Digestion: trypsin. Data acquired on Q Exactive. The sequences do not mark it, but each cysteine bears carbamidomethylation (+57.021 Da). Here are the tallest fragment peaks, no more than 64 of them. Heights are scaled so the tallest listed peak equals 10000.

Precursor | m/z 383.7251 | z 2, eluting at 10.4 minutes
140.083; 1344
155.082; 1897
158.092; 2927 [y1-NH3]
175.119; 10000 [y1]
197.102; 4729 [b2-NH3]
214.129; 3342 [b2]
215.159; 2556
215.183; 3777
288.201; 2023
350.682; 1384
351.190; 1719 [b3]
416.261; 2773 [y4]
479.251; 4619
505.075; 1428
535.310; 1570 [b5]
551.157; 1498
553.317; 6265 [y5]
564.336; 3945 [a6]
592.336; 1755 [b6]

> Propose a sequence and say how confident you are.
GRHALGR [probable]

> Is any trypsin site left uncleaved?
missed=1; after R2.

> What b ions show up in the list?
b2, b3, b5 and b6.

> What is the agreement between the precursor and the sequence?
By calculation the m/z is 383.7252, which means an error of -0.2 ppm.